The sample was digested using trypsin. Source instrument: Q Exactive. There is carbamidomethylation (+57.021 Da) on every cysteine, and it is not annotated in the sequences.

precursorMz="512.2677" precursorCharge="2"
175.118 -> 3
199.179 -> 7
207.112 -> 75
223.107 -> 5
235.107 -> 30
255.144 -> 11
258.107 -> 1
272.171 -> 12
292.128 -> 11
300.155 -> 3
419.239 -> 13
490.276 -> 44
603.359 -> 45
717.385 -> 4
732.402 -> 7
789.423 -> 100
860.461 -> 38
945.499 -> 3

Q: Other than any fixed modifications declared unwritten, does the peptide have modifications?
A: No, none to report.

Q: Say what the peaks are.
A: y(1) +R 175.118; y(2) +P 272.171; y(3) +F 419.239; y(4) +A 490.276; y(5) +L 603.359; y(6) +E 732.402; y(7) +G 789.423; y(8) +A 860.461; b(2) +YA 235.107; b(3) +G 292.128; y(2)-NH3 255.144; a(2) 207.112; internal AGE 258.107; internal GEL 300.155

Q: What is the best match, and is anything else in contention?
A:
#1 YAGELAFPR (0.99)

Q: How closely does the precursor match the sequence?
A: Calc. m/z 512.2665, error +2.3 ppm.

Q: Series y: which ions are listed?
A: y1, y2, y3, y4, y5, y6, y7 and y8.